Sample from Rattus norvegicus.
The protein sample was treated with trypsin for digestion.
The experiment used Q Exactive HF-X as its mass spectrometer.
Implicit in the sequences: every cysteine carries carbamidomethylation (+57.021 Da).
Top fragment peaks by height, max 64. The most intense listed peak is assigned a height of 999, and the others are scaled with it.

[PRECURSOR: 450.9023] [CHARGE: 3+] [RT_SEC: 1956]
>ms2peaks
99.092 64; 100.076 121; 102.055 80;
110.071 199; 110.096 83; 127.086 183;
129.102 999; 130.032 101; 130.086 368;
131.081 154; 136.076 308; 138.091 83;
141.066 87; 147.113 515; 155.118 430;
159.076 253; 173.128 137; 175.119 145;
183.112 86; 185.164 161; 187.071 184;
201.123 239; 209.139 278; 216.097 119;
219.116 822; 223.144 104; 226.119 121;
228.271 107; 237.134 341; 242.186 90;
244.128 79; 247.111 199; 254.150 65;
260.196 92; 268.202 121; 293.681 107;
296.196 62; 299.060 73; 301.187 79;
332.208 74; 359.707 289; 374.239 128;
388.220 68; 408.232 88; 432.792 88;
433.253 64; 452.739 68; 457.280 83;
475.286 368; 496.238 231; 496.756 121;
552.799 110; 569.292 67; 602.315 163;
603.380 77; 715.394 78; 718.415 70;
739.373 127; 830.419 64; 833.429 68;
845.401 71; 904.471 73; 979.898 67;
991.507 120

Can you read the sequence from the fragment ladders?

The precursor, m/z 450.9023 with charge state 3+, has neutral mass 1349.685 Da.

y series, read from the C-terminus, starting from water plus a proton (19.018):
y1 147.113: +128.095 = K
y2 260.196: +113.083 = L/I
y3 374.239: +114.043 = N
y4 475.286: +101.047 = T
y5 603.380: +128.094 = K
y6 718.415: +115.035 = D
y7 833.429: +115.014 = D
y8 904.471: +71.042 = A
y9 991.507: +87.036 = S
The gap from the last y ion to the whole peptide (MH+) is 359.19, which corresponds to a gap that this step does not resolve

Partial sequence: (359.19 Da)SADDKTNLK. L = Leu or Ile.

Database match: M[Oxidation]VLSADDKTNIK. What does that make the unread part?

The gap of 359.19 is M[Oxidation]VL, calculated 359.188.
Its calculated mass is 1349.686 Da, and the precursor gives 1349.685.

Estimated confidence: firm, 99%
Assignments:
129.10: y1-H2O
130.09: y1-NH3
147.11: y1
183.11: b2-CH4SO
219.12: a2
242.19: y2-H2O
247.11: b2
260.20: y2
293.68: y5-NH3(2+)
296.20: b3-CH4SO
359.71: y6(2+)
374.24: y3
452.74: y8(2+)
457.28: y4-H2O
475.29: y4
552.80: y10(2+)
569.29: b6-CH4SO
603.38: y5
718.42: y6
833.43: y7
904.47: y8
991.51: y9